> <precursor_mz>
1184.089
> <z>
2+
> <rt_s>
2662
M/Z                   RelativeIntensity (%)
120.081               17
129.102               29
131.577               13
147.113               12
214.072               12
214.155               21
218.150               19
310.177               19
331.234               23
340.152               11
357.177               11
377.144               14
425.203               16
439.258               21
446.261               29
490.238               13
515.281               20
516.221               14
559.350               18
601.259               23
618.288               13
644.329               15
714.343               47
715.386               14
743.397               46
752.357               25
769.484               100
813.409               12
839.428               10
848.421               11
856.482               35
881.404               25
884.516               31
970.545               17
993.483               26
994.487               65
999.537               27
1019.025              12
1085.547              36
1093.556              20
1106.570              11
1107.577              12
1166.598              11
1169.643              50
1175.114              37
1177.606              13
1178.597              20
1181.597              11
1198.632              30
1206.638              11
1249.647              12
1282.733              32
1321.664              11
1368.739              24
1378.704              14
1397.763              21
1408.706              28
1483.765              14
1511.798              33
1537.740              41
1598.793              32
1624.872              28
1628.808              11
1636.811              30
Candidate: QIDFNLVESDLVLENNVDYK
Estimated probability: 99%
Chemical formula: C105H163N25O37
Share of listed intensity explained: 36%
Bonds covered: 14 of 19
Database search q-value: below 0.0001
Source protein: Outer membrane efflux protein (Celly_1680, F0RAU8)
Location: 249-268
Neutral mass: 2366.163 Da
Order not shown by the fragments: Q1-D3, F4-N5, N15-V17
Fragment assignments: 147.113 y1, 310.177 y2, 425.203 y3, 752.357 y6, 881.404 y7, 994.487 y8, 1093.556 y9, 1206.638 y10, 1321.664 y11, 1408.706 y12, 1537.740 y13, 1636.811 y14, 357.177 b3, 618.288 b5, 129.102 y1-H2O, 340.152 b3-NH3, 601.259 b5-NH3, 714.343 b6-NH3, 813.409 b7-NH3, 1598.793 b14-NH3, 214.155 a2, 377.144 internal DFN, 120.081 Imm-F

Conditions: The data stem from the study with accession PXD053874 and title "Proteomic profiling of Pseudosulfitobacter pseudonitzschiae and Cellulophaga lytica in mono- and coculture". The study covers Cellulophaga lytica and Pseudosulfitobacter pseudonitzschiae. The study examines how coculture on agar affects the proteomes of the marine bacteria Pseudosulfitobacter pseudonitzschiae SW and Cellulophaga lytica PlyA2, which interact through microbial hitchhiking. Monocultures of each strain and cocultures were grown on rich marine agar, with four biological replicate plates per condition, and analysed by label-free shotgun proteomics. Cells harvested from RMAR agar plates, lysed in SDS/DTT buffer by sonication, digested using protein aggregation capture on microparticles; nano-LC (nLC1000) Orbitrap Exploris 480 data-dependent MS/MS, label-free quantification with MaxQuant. Proteolysis: trypsin. How were the spectra acquired? On Orbitrap Exploris 480, using HCD.